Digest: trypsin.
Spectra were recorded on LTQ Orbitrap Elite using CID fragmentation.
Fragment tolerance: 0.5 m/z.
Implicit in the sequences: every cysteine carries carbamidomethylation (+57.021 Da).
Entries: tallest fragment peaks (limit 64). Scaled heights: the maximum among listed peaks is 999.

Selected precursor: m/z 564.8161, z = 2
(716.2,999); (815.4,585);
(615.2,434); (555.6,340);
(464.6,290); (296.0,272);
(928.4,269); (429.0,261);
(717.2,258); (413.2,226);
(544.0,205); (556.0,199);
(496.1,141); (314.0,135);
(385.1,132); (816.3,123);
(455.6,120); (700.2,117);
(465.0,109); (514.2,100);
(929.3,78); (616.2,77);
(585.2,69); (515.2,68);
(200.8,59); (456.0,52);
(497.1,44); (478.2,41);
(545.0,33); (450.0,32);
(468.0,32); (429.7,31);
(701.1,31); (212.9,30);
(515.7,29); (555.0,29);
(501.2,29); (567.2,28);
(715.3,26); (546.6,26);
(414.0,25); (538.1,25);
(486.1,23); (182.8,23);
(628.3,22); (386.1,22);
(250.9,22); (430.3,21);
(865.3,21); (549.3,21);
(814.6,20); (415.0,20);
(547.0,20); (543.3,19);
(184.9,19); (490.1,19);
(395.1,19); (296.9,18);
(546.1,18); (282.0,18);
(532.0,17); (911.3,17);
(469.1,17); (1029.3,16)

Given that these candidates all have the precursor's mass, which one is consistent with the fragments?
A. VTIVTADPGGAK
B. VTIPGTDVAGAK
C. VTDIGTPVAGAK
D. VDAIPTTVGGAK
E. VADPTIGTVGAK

Which one? A, VTIVTADPGGAK. Per candidate, the matched b and y ions number 16 for A, 9 for B, 9 for C, 5 for D and 4 for E.

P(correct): 99%
Interpreted peaks: 716.2 [y8]; 815.4 [y9]; 615.2 [y7]; 555.6 [precursor-H2O^2+]; 464.6 [y10^2+]; 296.0 [b3-H2O]; 928.4 [y10]; 429.0 [y5]; 717.2 [y8 isotope]; 413.2 [b4]; 544.0 [y6]; 496.1 [b5-H2O]; 314.0 [b3 or y4-H2O]; 385.1 [a4]; 816.3 [y9 isotope]; 455.6 [y10-H2O^2+]; 700.2 [b7]; 514.2 [b5]; 929.3 [y10 isotope]; 616.2 [y7 isotope]; 585.2 [b6]; 497.1 [b5-H2O isotope]; 545.0 [y6 isotope]; 701.1 [b7 isotope]; 567.2 [b6-H2O]; 414.0 [b4 isotope]; 486.1 [a5]; 395.1 [b4-H2O]